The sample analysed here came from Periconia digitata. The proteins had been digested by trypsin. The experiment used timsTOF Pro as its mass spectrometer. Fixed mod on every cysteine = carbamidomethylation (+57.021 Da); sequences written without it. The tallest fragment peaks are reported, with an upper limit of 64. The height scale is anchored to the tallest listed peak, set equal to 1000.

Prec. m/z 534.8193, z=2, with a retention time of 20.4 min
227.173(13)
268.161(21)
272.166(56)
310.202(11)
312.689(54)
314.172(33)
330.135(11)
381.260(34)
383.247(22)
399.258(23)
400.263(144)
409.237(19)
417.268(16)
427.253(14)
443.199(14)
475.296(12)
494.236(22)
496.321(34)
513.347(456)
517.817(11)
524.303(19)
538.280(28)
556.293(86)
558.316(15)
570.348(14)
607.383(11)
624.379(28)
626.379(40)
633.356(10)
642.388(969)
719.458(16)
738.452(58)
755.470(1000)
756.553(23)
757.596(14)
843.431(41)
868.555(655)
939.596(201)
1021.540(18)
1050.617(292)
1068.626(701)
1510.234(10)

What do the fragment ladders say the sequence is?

Precursor (2+) at m/z 534.8193: neutral mass 1067.624 Da.

y ladder, read from the C-terminal end, beginning with water plus a proton (19.018):
y2 272.166: +253.148 = a gap that may be P + R (this step gives no order)
y3 400.263: +128.097 = K
y4 513.347: +113.084 = L/I
y5 642.388: +129.041 = E
y6 755.470: +113.082 = L/I
y7 868.555: +113.085 = L/I
y8 939.596: +71.041 = A
Final y -> MH+: 129.04 = E

b ladder, starting at 1.007 for a proton, read from the N-terminus:
b? 314.172: +313.165 = a gap, left open
b? 427.253: +113.081 = L/I
b? 556.293: +129.040 = E

Sequence with mass gaps: EALLELK[253.148 Da]. Mass does not tell L from I, so L stands for either.

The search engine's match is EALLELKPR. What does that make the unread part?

253.148 Da is PR, whose residues add up to 253.154.
The whole peptide comes to 1067.634 Da, against 1067.624 measured.

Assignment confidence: confident, 99%
Assigned peaks: {"int(LL)": 227.17, "y2": 272.17, "y5-H2O++": 312.69, "b3": 314.17, "a4": 399.26, "y3": 400.26, "b4-H2O": 409.24, "b4": 427.25, "y4-NH3": 496.32, "y4": 513.35, "b5-H2O": 538.28, "b5": 556.29, "y5-H2O": 624.38, "y5": 642.39, "y6-NH3": 738.45, "y6": 755.47, "y7": 868.56, "y8": 939.60, "prec": 1068.63}